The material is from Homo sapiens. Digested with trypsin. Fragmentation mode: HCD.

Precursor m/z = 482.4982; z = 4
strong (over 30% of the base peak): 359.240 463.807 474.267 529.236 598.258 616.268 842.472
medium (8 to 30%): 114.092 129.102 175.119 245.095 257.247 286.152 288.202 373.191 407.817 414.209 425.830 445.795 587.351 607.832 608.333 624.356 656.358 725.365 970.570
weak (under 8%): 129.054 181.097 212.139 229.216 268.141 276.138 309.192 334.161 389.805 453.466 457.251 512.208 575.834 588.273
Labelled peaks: 529.24 (b4), 616.27 (b5), 474.27 (y4), 842.47 (y8), 359.24 (y3), 598.26 (b5-H2O), 414.21 (b3), 245.10 (internal PM(+15.99)), 286.15 (b2), 608.33 (y11^2 13C), 656.36 (y12^2), 607.83 (y11^2), 175.12 (y1), 970.57 (y9), 373.19 (internal PM(+15.99)K), 587.35 (y5), 624.36 (y12-CH4SO^2), 288.20 (y2), 588.27 (a5), 512.21 (b4-NH3), 276.14 (internal M(+15.99)K), 575.83 (y11-CH4SO^2), 268.14 (b2-H2O)
Candidates, best first:
* REQDSPPM(+15.99)KPSALDAIR, probability 0.99
Modifications: oxidation on M8 | Molecular formula: C80H135N25O28S | Calculated monoisotopic mass: 1925.9629 Da | Matched intensity: 71% | Precursor neutral mass: 1925.964 Da